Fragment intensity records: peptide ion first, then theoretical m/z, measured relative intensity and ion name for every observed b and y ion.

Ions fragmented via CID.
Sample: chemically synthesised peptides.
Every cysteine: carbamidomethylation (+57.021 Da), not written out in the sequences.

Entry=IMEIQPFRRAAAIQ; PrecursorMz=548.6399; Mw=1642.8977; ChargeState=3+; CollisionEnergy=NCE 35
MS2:
{"mz": 749.422, "i": 100} (b13^2+)
{"mz": 765.914, "i": 94} (y13^2+)
{"mz": 635.873, "i": 43} (y11^2+)
{"mz": 245.132, "i": 26} (b2)
{"mz": 692.880, "i": 11} (b12^2+)
{"mz": 374.174, "i": 9} (b3)
{"mz": 515.301, "i": 9} (y9^2+)
{"mz": 657.361, "i": 4} (b11^2+)
{"mz": 487.258, "i": 3} (b4)
{"mz": 615.317, "i": 2} (b5)
{"mz": 621.842, "i": 1} (b10^2+)
{"mz": 466.775, "i": 1} (y8^2+)
{"mz": 260.160, "i": 1} (y2)
{"mz": 393.241, "i": 1} (y7^2+)
{"mz": 402.235, "i": 1} (y4)
{"mz": 712.370, "i": 1} (b6)
{"mz": 508.273, "i": 1} (b8^2+)
{"mz": 629.373, "i": 1} (y6)
{"mz": 331.198, "i": 1} (y3)
{"mz": 586.324, "i": 1} (b9^2+)
{"mz": 473.272, "i": 1} (y5)
{"mz": 315.190, "i": 1} (y6^2+)
{"mz": 932.542, "i": 1} (y8)
{"mz": 859.438, "i": 1} (b7)
{"mz": 1015.539, "i": 1} (b8)
{"mz": 1029.595, "i": 1} (y9)
$$$$

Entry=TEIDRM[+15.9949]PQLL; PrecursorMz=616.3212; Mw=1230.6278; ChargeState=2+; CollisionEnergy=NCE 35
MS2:
{"mz": 550.774, "i": 100} (b9^2+)
{"mz": 762.345, "i": 22} (b6)
{"mz": 494.232, "i": 18} (b8^2+)
{"mz": 470.297, "i": 18} (y4)
{"mz": 501.276, "i": 14} (y8^2+)
{"mz": 987.456, "i": 14} (b8)
{"mz": 1001.545, "i": 10} (y8)
{"mz": 888.461, "i": 8} (y7)
{"mz": 231.098, "i": 7} (b2)
{"mz": 245.186, "i": 5} (y2)
{"mz": 773.434, "i": 4} (y6)
{"mz": 459.209, "i": 2} (b4)
{"mz": 344.182, "i": 2} (b3)
{"mz": 430.203, "i": 1} (b7^2+)
{"mz": 859.398, "i": 1} (b7)
{"mz": 1100.541, "i": 1} (b9)
{"mz": 565.797, "i": 1} (y9^2+)
{"mz": 373.245, "i": 1} (y3)
{"mz": 387.221, "i": 1} (y6^2+)
{"mz": 617.333, "i": 1} (y5)
$$$$

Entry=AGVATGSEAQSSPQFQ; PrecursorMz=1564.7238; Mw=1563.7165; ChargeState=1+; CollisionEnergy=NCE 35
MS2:
{"mz": 1418.655, "i": 100} (b15)
{"mz": 1046.475, "i": 77} (b12)
{"mz": 872.411, "i": 46} (b10)
{"mz": 519.256, "i": 28} (y4)
{"mz": 1266.560, "i": 28} (y12)
{"mz": 892.416, "i": 28} (y8)
{"mz": 959.443, "i": 27} (b11)
{"mz": 1337.597, "i": 27} (y13)
{"mz": 1271.586, "i": 24} (b14)
{"mz": 1165.512, "i": 21} (y11)
{"mz": 821.379, "i": 20} (y7)
{"mz": 606.288, "i": 9} (y5)
{"mz": 673.315, "i": 9} (b8)
{"mz": 744.352, "i": 7} (b9)
{"mz": 1108.491, "i": 6} (y10)
{"mz": 1021.458, "i": 6} (y9)
{"mz": 693.320, "i": 5} (y6)
{"mz": 1436.665, "i": 4} (y14)
{"mz": 1143.528, "i": 3} (b13)
{"mz": 1493.687, "i": 3} (y15)
{"mz": 544.273, "i": 1} (b7)
{"mz": 457.241, "i": 1} (b6)
$$$$

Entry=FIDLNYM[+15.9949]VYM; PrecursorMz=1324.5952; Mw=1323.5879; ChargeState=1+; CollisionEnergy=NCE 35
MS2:
{"mz": 1175.544, "i": 100} (b9)
{"mz": 1012.481, "i": 89} (b8)
{"mz": 913.412, "i": 24} (b7)
{"mz": 766.377, "i": 17} (b6)
{"mz": 722.289, "i": 11} (y5)
{"mz": 949.416, "i": 9} (y7)
{"mz": 836.332, "i": 7} (y6)
{"mz": 1064.443, "i": 6} (y8)
{"mz": 559.225, "i": 5} (y4)
{"mz": 603.314, "i": 4} (b5)
{"mz": 489.271, "i": 1} (b4)
{"mz": 412.190, "i": 1} (y3)
{"mz": 376.187, "i": 1} (b3)
{"mz": 1177.527, "i": 1} (y9)
$$$$